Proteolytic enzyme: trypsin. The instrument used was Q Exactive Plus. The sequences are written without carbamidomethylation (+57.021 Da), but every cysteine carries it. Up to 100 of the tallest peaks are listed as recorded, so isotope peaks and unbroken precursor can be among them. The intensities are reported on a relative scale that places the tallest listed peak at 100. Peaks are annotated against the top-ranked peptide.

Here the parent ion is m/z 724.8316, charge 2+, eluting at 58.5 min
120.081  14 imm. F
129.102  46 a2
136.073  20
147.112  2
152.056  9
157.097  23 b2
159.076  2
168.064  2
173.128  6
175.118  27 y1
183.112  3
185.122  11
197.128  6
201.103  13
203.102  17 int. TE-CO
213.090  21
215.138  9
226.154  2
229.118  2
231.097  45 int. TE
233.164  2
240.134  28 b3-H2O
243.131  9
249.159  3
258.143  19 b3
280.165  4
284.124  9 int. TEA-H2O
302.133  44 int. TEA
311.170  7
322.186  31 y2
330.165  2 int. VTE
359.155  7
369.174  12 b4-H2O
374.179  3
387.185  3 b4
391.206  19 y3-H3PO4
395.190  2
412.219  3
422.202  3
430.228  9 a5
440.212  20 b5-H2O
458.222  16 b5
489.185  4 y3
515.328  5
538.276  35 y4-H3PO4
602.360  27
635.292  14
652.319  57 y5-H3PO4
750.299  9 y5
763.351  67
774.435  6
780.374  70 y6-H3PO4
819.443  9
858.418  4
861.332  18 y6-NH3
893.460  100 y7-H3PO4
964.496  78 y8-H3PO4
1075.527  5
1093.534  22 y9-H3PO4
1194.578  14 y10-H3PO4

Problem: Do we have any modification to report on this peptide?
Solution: Yes, it has phosphorylation on S10.

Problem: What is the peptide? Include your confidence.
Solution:
#1 GVTEAIQNFS(ph)FR (confidence 0.99)

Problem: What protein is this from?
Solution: CLIP-associating protein 2 (CLASP2, O75122), residues 943 to 954.